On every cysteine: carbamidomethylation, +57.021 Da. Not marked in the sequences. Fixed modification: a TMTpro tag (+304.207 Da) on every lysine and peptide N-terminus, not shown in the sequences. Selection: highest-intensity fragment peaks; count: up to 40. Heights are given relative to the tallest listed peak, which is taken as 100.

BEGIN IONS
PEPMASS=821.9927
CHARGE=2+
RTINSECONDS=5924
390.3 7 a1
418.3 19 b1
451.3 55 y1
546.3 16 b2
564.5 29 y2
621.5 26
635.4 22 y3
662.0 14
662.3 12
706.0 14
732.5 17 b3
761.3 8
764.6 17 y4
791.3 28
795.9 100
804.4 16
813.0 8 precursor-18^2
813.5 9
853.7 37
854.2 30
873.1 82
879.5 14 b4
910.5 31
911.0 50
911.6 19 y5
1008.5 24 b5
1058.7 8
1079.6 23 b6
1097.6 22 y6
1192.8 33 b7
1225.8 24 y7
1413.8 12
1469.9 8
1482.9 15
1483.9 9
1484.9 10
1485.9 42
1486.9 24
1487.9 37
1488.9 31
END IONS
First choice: LQWFEALK
How sure: high, 99%
Monoisotopic mass: 1641.9740 Da
Share of listed intensity explained: 35%
Cleavages seen: 7 of 7
Source protein: Exodeoxyribonuclease III (KY5_6655, A0A291QJP9)
Organism: Streptomyces formicae
Precursor neutral mass: 1641.971 Da

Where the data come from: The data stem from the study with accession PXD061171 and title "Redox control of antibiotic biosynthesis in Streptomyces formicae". The biological material was derived from Streptomyces formicae. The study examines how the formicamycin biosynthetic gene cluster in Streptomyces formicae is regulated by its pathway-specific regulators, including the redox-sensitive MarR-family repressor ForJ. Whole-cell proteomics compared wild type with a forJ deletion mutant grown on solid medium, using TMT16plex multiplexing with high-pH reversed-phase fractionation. Sample details: material: whole-cell biomass; medium: SFM agar; time: 5 days growth. The enzyme used for digestion was trypsin. Mass spectrometer Orbitrap Eclipse, fragmentation CID. Fragments were measured at unit resolution, so match them within 0.5 m/z.